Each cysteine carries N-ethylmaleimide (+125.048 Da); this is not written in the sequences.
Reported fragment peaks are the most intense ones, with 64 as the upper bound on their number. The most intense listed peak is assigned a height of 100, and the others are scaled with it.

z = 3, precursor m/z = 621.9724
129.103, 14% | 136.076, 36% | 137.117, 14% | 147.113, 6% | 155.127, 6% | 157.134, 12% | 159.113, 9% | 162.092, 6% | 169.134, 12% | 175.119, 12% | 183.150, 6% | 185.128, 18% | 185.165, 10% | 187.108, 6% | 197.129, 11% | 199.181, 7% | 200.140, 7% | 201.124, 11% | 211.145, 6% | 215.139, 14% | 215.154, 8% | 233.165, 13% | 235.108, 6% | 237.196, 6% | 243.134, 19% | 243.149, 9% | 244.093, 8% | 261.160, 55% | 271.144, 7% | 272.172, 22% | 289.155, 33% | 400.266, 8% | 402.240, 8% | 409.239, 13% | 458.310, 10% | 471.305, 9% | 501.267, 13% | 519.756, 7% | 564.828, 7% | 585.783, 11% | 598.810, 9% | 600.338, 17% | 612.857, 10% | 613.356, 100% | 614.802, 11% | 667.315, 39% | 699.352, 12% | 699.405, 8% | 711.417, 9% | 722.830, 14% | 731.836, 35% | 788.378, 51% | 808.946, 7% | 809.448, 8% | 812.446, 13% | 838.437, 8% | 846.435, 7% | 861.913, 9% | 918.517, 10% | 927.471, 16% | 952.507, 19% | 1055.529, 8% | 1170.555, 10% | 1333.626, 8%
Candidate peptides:
  (ac)-VFLEYDQDLCAKPR, more likely than not, 75%
Observed mass: 1862.895 Da
Annotation:
immonium Y: 136.076
y1: 175.119
int AK: 200.140
int LE-CO: 215.139
int LE: 243.134
int DQ: 244.093
a2: 261.160
b2-H2O: 271.144
y2: 272.172
b2: 289.155
y3: 400.266
b3: 402.240
y4: 471.305
y8-NH3^2: 519.756
y9^2: 585.783
y10^2: 667.315
y11-H2O^2: 722.830
y11^2: 731.836
y12^2: 788.378
y6: 812.446
y13^2: 861.913
y7: 927.471
y8: 1055.529
y9: 1170.555
y10: 1333.626

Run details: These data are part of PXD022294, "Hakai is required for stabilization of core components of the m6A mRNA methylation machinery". The biological source of the sample is Drosophila melanogaster. The sample: strain: S2R+; material: cells; silac mix: Hakai knockdown (heavy) vs lacZ control knockdown (light), forward. The digest was prepared with trypsin. Fragment spectra were generated by HCD and measured on Q Exactive Plus.